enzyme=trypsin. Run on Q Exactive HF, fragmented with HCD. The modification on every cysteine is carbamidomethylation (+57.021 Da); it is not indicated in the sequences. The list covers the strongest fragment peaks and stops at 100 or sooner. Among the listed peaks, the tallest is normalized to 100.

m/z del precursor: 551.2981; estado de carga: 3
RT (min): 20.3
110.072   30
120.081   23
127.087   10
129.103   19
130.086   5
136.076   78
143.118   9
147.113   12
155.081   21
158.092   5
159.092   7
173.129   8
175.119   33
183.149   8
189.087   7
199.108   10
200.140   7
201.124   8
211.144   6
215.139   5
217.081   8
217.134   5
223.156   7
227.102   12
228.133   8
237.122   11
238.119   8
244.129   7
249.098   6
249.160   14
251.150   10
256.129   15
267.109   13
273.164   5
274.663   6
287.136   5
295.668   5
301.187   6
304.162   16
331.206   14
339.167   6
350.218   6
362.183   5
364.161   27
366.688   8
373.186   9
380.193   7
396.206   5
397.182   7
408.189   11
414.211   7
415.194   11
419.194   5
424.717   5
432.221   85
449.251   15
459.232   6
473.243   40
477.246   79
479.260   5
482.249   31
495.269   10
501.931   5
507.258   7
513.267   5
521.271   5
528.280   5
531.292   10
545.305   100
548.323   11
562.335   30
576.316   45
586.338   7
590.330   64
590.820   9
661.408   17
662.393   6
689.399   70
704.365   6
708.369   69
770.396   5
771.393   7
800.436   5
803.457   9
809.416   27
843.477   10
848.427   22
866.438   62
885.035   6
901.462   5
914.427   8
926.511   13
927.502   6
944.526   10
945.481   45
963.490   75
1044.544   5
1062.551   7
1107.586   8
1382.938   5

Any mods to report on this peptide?
No reportable modification.

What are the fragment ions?
y4 = 545.305 | y3 = 432.221 | b4 = 477.246 | immonium Y = 136.076 | y8 = 963.490 | b6 = 689.399 | y5 = 708.369 | b5 = 590.330 | y7 = 866.438 | internal PEHIV = 576.316 | y8-18 = 945.481 | y8-18^2+ = 473.243 | y1 = 175.119 | y8^2+ = 482.249 | a5 = 562.335 | immonium H = 110.072 | y6 = 809.416 | internal PEH = 364.161 | y7-18 = 848.427 | internal PG = 155.081 | a6 = 661.408 | y2 = 304.162 | a4 = 449.251 | internal PGT = 256.129 | internal EH = 267.109 | b9-18 = 926.511 | internal PE = 227.102 | y3-17 = 415.194 | b8 = 843.477 | internal HI = 251.150 | internal PG-28 = 127.087 | internal PE-28 = 199.108 | b9 = 944.526 | a2 = 183.149 | internal PGT-18 = 238.119 | b10 = 1107.586 | y9 = 1062.551 | y3-18 = 414.211 | internal HI-28 = 223.156 | internal EHI = 380.193 | b4-18 = 459.232 | b2 = 211.144 | internal HIV = 350.218 | internal EH-18 = 249.098 | b5^2+ = 295.668 | y1-17 = 158.092 | y9-18 = 1044.544 | internal EHI-18 = 362.183 | y6-18^2+ = 396.206 | y7-18^2+ = 424.717 | internal PGTY = 419.194 | internal EHIV = 479.260 | y4-17 = 528.280 | y2-17 = 287.136

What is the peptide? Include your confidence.
LPEHIVPGTYIQER
Confidence in the match: very high

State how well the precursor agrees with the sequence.
We calculate m/z 551.2983, so the error is -0.3 ppm.

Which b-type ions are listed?
b2, b4, b5, b6, b8, b9 and b10.

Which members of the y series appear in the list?
y1, y2, y3, y4, y5, y6, y7, y8 and y9.

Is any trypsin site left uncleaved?
There are none.